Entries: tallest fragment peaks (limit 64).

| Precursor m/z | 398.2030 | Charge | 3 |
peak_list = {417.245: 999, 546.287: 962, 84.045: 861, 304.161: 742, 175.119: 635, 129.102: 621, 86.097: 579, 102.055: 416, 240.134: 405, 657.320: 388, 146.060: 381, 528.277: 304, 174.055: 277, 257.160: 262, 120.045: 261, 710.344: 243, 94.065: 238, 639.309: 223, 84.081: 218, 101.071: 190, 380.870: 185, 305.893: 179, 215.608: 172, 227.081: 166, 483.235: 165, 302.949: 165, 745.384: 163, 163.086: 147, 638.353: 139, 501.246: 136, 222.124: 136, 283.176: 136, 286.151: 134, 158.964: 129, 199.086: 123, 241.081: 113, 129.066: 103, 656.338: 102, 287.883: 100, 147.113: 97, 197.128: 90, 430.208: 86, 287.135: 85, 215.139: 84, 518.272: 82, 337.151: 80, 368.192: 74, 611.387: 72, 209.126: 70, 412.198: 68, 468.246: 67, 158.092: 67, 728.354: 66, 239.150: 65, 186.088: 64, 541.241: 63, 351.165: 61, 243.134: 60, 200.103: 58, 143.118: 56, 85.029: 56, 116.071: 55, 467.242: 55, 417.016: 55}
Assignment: EKW(+3.99)AQELER 90%
Elemental formula: C51H81N15O18; Monoisotopic mass: 1191.5884 Da; Protein: Uncharacterized protein (NVIE_004540, A0A060HGB8); Residues: 57-65; Organism: Nitrososphaera viennensis
Interpreted peaks: 84.045 (immonium E-H2O), 84.081 (immonium K-NH3), 86.097 (immonium L/I), 101.071 (immonium Q), 102.055 (a1), 158.092 (y1-NH3), 175.119 (y1), 200.103 (internal AQ), 209.126 (y3^2), 215.139 (internal EL-CO), 215.608 (b3-H2O^2), 240.134 (b2-H2O), 243.134 (internal EL), 286.151 (y2-H2O), 287.135 (y2-NH3), 304.161 (y2), 417.245 (y3), 430.208 (b3-H2O), 501.246 (b4-H2O), 518.272 (internal KW(+3.99)AQ), 528.277 (y4-H2O), 546.287 (y4), 656.338 (y5-H2O), 657.320 (y5-NH3), 728.354 (y6-NH3), 745.384 (y6)

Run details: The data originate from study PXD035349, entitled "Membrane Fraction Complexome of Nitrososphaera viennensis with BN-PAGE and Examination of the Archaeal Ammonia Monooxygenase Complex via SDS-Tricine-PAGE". Sample origin: Nitrososphaera viennensis EN76. Conditions of this sample: strain: EN76; material: membrane fraction; medium: freshwater medium with ammonium chloride and pyruvate; setting: continuous bioreactor culture; extract: n-dodecyl-beta-D-maltoside solubilised membrane proteins, gel bands. Proteins were cut into peptides with trypsin. The mass spectrometer used for acquisition was Q Exactive HF. Fragment peaks have been charge-reduced to 1+ wherever their charge could be determined.